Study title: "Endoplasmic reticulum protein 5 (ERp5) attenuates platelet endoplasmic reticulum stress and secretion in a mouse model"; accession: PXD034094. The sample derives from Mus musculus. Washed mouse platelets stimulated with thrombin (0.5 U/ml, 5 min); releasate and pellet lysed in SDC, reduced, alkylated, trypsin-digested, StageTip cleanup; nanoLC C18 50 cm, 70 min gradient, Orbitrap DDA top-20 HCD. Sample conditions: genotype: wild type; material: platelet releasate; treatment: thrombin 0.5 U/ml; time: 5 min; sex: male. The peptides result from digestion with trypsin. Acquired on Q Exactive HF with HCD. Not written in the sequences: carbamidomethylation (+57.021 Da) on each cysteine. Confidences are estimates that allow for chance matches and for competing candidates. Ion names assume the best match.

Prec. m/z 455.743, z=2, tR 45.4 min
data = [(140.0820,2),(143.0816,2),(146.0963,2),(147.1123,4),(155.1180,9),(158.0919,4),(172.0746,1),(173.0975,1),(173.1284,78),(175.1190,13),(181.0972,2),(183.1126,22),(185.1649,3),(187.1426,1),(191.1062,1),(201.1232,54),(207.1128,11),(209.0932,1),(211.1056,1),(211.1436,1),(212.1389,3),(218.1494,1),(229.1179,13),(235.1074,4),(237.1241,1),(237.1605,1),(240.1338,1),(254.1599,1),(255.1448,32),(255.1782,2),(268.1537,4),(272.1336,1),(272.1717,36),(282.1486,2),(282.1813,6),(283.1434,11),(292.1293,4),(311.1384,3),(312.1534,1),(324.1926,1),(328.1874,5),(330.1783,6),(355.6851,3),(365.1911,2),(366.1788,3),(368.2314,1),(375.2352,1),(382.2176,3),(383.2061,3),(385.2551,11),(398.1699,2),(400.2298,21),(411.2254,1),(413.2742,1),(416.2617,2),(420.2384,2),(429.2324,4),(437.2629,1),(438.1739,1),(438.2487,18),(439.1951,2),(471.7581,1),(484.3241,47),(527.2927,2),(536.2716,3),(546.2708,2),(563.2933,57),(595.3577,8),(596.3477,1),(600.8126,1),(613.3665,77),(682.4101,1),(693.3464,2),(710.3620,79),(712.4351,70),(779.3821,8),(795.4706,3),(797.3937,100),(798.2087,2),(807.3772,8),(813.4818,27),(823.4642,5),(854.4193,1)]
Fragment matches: 175.1190 y1+ +R | 272.1717 y2+ +P | 400.2298 y3+ +Q | 563.2933 y4+ +Y | 282.1486 y4++ | 710.3620 y5+ +F | 355.6851 y5++ | 797.3937 y6+ +S | 201.1232 b2+ +LS | 158.0919 y1-NH3+ | 254.1599 y2-H2O+ | 255.1448 y2-NH3+ | 382.2176 y3-H2O+ | 383.2061 y3-NH3+ | 546.2708 y4-NH3+ | 779.3821 y6-H2O+ | 183.1126 b2-H2O+ | 330.1783 b3-H2O+ | 173.1284 a2+ | 207.1128 SF-CO internal | 235.1074 SF internal | 283.1434 FY-CO internal | 292.1293 YQ internal | 311.1384 FY internal | 398.1699 SFY internal | 439.1951 FYQ internal
Assignment: LSFYQPR
Match confidence: very strong, 99%
Other candidates: none
Mods: none; Intensity explained: 60%; Cleavage: one end was not made by the enzyme